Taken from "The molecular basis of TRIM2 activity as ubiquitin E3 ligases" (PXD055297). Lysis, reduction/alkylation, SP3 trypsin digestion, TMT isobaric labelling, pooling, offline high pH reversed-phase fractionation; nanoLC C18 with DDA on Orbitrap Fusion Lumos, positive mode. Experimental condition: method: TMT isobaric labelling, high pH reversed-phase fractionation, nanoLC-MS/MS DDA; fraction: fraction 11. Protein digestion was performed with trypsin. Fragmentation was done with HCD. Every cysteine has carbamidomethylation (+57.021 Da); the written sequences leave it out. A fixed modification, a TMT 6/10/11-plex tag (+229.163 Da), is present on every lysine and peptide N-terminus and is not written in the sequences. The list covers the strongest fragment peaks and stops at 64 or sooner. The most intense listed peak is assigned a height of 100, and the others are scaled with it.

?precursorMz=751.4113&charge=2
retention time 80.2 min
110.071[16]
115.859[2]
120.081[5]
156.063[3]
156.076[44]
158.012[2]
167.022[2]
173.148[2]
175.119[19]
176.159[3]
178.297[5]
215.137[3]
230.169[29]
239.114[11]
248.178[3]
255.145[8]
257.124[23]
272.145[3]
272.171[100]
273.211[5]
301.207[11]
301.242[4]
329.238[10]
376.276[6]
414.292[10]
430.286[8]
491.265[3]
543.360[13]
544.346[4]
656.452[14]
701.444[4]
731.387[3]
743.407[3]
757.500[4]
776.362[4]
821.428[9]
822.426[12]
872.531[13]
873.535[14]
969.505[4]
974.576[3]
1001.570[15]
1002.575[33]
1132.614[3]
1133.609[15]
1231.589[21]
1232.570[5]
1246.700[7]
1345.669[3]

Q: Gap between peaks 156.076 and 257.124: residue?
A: The gap comes to 101.048. The residue that fits is threonine (T), residue mass 101.048.

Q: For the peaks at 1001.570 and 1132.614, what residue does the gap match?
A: Gap 131.044: methionine (M), residue mass 131.040.

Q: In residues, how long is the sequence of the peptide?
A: It has 11 residues.

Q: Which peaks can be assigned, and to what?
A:
156.076: y1
257.124: y2
329.238: b1
430.286: b2
656.452: b4
757.500: b5
872.531: b6
1001.570: b7
1132.614: b8
239.114: y2-18
301.242: a1
110.071: H immonium
230.169: cleaved tag
873.535: b6 iso1

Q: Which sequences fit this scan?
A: VTIITDEMLTH (99%)